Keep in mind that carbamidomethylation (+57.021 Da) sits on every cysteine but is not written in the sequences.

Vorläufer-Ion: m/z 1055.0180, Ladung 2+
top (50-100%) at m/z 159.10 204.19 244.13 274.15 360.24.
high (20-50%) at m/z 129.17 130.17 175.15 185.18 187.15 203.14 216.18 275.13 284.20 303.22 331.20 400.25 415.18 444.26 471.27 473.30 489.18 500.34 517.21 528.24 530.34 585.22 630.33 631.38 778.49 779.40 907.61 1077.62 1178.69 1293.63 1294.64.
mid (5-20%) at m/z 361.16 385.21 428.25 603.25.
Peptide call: GWSDALWDTGIEFGTIGVGK
Match confidence: 0.99
Other contenders: none found
Modified residues: none
Calculated monoisotopic mass: 2108.0215 Da
Precursor mass error: -0.0 ppm
Share of listed intensity explained: 66%
Cleavages seen: 14 of 19
Source protein: Poly(A) polymerase PcnA (pcnB, I7GBZ5)
Position in protein: 77-96
Stretches of unproven order: G1-W2, D4-A5, G10-I11, G14-T15, G19-K20
Assignments:
129.17,y1-H2O
159.10,W immonium
187.15,y2-NH3
204.19,y2
216.18,a2
244.13,b2
303.22,y3
331.20,b3
360.24,y4
361.16,y4+i
428.25,b4-H2O
473.30,y5
489.18,a5
517.21,b5
530.34,y11-H2O²⁺
630.33,b6
631.38,y7
778.49,y8
779.40,y8+i
907.61,y9
1077.62,y11
1178.69,y12
1293.63,y13
1294.64,y13+i

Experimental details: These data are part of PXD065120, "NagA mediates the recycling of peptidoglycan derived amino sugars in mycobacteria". This sample is of Mycolicibacterium smegmatis origin. Conditions of this sample: material: whole cells; medium: Middlebrook 7H9; time: mid-exponential phase (OD600 0.8); genotype: wild type. Digestion enzyme: trypsin. Instrument | Orbitrap Fusion. Fragment tolerance: 0.5 m/z.